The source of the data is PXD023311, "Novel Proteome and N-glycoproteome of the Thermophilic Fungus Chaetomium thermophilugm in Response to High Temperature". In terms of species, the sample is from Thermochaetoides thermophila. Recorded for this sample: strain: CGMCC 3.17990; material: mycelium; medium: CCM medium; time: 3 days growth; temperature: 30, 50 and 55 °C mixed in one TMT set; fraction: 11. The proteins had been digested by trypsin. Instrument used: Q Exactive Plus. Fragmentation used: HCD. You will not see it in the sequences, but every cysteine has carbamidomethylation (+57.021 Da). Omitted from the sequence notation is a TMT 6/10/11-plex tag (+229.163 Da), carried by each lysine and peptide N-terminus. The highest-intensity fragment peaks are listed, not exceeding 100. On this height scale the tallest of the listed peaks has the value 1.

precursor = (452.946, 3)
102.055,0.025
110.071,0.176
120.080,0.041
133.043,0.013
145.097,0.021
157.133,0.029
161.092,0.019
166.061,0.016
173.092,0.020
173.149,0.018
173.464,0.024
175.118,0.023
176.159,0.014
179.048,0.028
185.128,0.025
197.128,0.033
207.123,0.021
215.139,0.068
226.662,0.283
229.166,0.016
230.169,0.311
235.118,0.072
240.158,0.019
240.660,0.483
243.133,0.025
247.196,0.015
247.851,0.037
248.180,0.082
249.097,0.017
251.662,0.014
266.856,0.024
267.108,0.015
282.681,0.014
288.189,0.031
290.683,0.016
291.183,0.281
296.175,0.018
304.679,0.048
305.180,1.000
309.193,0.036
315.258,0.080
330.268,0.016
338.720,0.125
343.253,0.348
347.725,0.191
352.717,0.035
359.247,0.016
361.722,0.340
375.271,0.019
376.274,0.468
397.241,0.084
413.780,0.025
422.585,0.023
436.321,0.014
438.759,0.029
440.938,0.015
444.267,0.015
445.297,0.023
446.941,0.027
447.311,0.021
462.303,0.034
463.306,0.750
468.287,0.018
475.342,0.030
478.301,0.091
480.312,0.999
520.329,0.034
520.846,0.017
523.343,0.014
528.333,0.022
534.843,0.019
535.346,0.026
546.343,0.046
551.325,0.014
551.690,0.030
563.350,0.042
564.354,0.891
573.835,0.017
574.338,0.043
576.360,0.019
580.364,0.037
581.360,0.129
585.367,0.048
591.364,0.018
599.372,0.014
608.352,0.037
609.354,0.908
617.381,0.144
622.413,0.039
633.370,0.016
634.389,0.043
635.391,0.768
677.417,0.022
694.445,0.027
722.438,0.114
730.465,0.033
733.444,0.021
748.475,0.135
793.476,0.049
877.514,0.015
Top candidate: LHELATSK
Estimated confidence: 99%
Modifications: only the fixed ones; Formula: C55[13C]8H107N13[15N]2O17; Theoretical neutral mass: 1355.8178 Da; Share of listed intensity explained: 79%; Cleavages seen: 7 of 7; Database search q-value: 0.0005; Taxon: Chaetomium thermophilum; Precursor neutral mass: 1355.816 Da
What each peak is: 376.274 y1, 463.306 y2, 564.354 y3, 282.681 y3 2+, 635.391 y4, 748.475 y5, 877.514 y6, 343.253 b1, 480.312 b2, 240.660 b2 2+, 609.354 b3, 305.180 b3 2+, 722.438 b4, 361.722 b4 2+, 793.476 b5, 397.241 b5 2+, 359.247 y1-NH3, 445.297 y2-H2O, 546.343 y3-H2O, 617.381 y4-H2O, 309.193 y4-H2O 2+, 730.465 y5-H2O, 462.303 b2-H2O, 296.175 b3-H2O 2+, 352.717 b4-H2O 2+, 438.759 b6-H2O 2+, 315.258 a1, 581.360 a3, 694.445 a4, 446.941 precursor-H2O 3+, 145.097 int. AT-CO, 157.133 int. LA-CO, 173.092 int. AT, 185.128 int. LA, 215.139 int. EL-CO, 243.133 int. EL, 249.097 int. HE-H2O, 267.108 int. HE, 102.055 imm. E, 110.071 imm. H, 230.169 cleaved tag